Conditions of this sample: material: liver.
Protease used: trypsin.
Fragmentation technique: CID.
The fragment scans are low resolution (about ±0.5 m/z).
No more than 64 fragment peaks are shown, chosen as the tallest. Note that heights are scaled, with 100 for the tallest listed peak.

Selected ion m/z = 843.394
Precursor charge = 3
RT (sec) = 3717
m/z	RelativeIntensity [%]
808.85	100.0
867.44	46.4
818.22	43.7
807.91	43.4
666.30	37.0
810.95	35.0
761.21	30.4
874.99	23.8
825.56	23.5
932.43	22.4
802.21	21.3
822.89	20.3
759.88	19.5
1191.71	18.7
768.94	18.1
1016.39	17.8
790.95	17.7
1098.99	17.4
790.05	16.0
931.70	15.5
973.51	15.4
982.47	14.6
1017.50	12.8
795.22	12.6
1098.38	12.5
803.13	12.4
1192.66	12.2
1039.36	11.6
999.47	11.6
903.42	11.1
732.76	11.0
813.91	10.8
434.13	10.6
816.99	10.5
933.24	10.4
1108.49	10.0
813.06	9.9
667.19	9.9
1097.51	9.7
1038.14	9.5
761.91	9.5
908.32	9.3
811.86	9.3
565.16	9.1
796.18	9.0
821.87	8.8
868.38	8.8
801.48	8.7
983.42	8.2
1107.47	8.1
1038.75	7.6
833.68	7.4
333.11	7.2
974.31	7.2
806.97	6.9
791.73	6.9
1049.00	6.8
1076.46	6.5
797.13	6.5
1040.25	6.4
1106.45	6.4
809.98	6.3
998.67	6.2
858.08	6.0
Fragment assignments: b14++ 867.44, y6 or b11++ 666.30, b13++ 810.95, b6 802.21, b20++ 1191.71, b8 1016.39, b15++ 931.70, b16-H2O++ 973.51, b16++ 982.47, b8 isotope 1017.50, y7 795.22, b18++ 1098.38, b6 isotope 803.13, b8-NH3 999.47, b7 903.42, y4 434.13, y8 908.32, y5 565.16, y3 333.11
Interpretation: (cam)-VVRNEFTLGEEC(cam)ELETMTGEK
Confidence in the match: moderate
Could also be: none found